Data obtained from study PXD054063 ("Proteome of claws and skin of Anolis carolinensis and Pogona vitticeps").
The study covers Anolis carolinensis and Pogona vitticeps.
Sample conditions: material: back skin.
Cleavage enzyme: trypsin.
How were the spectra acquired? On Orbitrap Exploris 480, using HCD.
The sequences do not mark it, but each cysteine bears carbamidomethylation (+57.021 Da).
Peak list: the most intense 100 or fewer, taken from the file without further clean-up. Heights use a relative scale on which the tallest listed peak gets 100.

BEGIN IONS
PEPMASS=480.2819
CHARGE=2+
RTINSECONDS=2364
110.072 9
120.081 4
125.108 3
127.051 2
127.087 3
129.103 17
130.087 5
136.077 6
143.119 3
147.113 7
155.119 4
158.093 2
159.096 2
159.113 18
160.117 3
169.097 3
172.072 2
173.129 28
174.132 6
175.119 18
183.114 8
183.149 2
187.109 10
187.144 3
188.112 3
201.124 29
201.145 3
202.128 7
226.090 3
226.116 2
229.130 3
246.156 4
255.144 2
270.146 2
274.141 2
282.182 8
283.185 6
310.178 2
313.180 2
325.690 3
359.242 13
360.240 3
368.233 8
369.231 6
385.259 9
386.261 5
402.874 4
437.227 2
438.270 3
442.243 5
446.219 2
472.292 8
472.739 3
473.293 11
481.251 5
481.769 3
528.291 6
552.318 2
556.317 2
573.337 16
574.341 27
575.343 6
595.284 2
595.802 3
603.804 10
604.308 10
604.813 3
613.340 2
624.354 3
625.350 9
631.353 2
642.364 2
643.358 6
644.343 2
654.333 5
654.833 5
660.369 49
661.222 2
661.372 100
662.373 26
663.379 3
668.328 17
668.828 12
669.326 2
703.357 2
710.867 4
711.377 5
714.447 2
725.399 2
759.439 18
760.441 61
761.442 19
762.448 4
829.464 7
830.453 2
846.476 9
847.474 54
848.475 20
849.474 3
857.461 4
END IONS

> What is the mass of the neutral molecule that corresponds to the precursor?
It comes to 958.549 Da, via (m/z − 1.00728) × 2.

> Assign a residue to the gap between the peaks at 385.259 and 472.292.
The gap is 87.033, which matches serine (S), residue mass 87.032.

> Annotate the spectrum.
- 175.119: y1+
- 385.259: y3+
- 472.292: y4+
- 573.337: y5+
- 660.369: y6+
- 759.439: y7+
- 846.476: y8+
- 201.124: b2+
- 158.093: y1-NH3+
- 368.233: y3-NH3+
- 642.364: y6-H2O+
- 183.114: b2-H2O+
- 282.182: b3-H2O+
- 173.129: a2+
- 274.141: internal SVS
- 174.132: a2+ 13C
- 202.128: b2+ 13C

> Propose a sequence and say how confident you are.
LSVSTSPIR [secure, 99%]

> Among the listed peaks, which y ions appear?
y1, y3, y4, y5, y6, y7 and y8.

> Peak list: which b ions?
b2.

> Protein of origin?
Titin (TTN, A0ABM5EUM0, Pogona vitticeps), residues 322 to 330.

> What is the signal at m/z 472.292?
The peak at m/z 472.292 is y4+: the last 4 residues (SPIR), charge 1+.